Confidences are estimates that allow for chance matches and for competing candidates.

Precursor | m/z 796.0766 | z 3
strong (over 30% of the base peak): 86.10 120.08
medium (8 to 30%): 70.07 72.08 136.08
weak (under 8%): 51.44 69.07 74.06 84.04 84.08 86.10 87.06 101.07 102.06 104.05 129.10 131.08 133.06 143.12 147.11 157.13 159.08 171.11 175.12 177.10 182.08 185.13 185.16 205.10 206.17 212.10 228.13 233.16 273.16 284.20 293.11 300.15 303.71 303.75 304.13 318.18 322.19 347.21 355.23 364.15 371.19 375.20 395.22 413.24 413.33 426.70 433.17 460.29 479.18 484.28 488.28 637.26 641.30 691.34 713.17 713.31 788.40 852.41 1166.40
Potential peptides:
#1 GTYEADIAILGIGFLPNTAM[Oxidation]FR 90%
Molecular formula: C109H168N26O32S | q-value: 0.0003 | Observed mass: 2385.208 Da | Residues the ladder does not order: G1-T2, Y3-D6, I7-L15, P16-N17, T18-M20
Ion assignments:
P immonium: 70.07
T immonium: 74.06
E-H2O immonium: 84.04
L/I immonium: 86.10
N immonium: 87.06
E immonium: 102.06
M immonium: 104.05
F immonium: 120.08
a2: 131.08
Y immonium: 136.08
internal-LG-CO: 143.12
internal-IA-CO: 157.13
b2: 159.08
internal-LG: 171.11
y1: 175.12
internal-GF-CO: 177.10
internal-IA: 185.13
internal-GF: 205.10
internal-PN: 212.10
internal-GIG: 228.13
internal-ILG: 284.20
internal-YE: 293.11
internal-ADI: 300.15
b3-H2O: 304.13
y2: 322.19
internal-AILG: 355.23
internal-YEA: 364.15
internal-ADIA: 371.19
internal-GIGF: 375.20
internal-DIAI: 413.24
y7(2+): 426.70
b4-H2O: 433.17
internal-YEAD: 479.18
b6: 637.26
y5: 641.30
y7-CH4SO: 788.40
y7: 852.41

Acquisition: The sample originates from Fructobacillus tropaeoli. Sample details: strain: CRL 2034; material: cell-free extract; medium: MRSf; time: 24 h growth; extract: size-exclusion chromatography selenium peak fraction, trypsin digest. The sample was digested using trypsin. Acquisition: HCD on Q Exactive HF.